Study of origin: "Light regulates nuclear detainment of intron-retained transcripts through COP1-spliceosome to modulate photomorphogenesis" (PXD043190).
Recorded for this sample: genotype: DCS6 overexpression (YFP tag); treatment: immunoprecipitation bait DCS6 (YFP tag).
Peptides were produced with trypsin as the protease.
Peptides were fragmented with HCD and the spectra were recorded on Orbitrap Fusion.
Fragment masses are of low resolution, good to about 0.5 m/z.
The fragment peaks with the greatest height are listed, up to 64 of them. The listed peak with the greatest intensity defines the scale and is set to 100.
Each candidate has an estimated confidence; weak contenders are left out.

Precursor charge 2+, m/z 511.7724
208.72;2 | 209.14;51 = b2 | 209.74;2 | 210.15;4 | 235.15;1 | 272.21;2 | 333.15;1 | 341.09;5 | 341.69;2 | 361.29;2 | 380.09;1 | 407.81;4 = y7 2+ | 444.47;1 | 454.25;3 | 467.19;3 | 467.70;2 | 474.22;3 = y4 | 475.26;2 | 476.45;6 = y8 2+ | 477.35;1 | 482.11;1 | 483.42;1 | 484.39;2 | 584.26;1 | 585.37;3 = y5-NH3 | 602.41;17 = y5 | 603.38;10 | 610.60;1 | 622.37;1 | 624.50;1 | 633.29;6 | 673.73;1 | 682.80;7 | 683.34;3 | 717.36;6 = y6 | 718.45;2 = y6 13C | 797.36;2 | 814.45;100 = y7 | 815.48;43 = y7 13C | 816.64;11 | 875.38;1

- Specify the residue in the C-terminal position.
  Arginine, symbol R.

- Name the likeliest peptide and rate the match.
  AHPDQIVSR - confident

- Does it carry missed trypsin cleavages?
  Missed sites: 0.

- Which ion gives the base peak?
  mz=814.45; ion=y7; description=the last 7 residues (PDQIVSR), charge 1+